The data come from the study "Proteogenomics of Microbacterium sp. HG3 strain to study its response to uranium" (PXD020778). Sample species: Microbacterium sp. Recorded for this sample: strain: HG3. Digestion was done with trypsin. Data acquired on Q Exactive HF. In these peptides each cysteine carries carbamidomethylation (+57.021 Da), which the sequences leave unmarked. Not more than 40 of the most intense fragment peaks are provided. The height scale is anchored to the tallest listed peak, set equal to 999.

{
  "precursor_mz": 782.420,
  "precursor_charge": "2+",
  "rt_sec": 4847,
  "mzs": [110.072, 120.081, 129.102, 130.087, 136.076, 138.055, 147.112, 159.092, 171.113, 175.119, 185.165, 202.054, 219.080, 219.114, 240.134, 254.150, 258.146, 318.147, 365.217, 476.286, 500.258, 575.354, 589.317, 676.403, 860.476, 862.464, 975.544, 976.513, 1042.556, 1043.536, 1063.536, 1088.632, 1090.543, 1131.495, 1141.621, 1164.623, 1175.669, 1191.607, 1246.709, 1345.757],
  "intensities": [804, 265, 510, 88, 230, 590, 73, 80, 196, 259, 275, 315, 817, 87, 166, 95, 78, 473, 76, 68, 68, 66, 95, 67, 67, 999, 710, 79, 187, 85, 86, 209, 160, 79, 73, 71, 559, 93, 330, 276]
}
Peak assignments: 175.12 (y1) | 476.29 (y4) | 575.35 (y5) | 676.40 (y6) | 862.46 (y8) | 975.54 (y9) | 1088.63 (y10) | 1175.67 (y11) | 1246.71 (y12) | 1345.76 (y13) | 219.08 (b2) | 318.15 (b3) | 254.15 (b3-CH4SO) | 171.11 (internal VA) | 240.13 (internal VAS-H2O) | 258.15 (internal VAS)
First choice: AM(+15.99)VASLLGETVSTLR - 0.90
Share of listed intensity explained: 54%; Cleavages seen: 10 of 14; Order not fixed by the main ion series: A1-M2, G8-E9, S12-L14
Another precursor seems to contribute: VLDTLRETNVLDDATVAELEK (3+, m/z 782.08): 147.11 (y1) | 589.32 (y5) | 860.48 (y8) | 1042.56 (b9) | 1141.62 (b10)